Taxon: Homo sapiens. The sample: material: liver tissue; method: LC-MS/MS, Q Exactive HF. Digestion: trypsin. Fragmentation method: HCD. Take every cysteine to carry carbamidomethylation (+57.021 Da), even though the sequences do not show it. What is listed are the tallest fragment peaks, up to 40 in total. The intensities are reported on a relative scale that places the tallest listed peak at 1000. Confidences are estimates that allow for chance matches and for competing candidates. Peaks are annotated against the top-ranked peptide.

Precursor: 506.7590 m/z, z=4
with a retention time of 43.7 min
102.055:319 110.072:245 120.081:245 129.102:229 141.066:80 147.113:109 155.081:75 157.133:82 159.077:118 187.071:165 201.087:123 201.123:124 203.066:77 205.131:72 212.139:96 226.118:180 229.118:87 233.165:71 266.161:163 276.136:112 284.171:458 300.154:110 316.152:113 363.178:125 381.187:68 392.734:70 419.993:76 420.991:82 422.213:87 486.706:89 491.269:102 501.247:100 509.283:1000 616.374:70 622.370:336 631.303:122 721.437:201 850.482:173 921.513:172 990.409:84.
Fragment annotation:
- Imm-E, 102.055
- Imm-H, 110.072
- y1-H2O, 129.102
- int TG-H2O, 141.066
- y1, 147.113
- int PG, 155.081
- int TG, 159.077
- int GE, 187.071
- int AE, 201.087
- int DL-CO, 201.123
- int SD, 203.066
- b2-CH4SO, 212.139
- int PQ, 226.118
- int DL, 229.118
- y2-H2O, 266.161
- b2, 276.136
- y2, 284.171
- int DLA, 300.154
- int SDL, 316.152
- int PQH, 363.178
- b10-H2O++, 486.706
- y4-H2O, 491.269
- b5, 501.247
- y4, 509.283
- y5, 622.370
- y6, 721.437
- y7, 850.482
- y8, 921.513
- b10, 990.409
Putative IDs:
  M(ox)KPGATGESDLAEVLPQHK (prob. 0.99)
Mods: oxidation on M1; Formula: C86H142N24O30S; Monoisotopic mass: 2023.0044 Da; Share of listed intensity explained: 84%; Bond coverage: 10 of 18; Taxon: Homo sapiens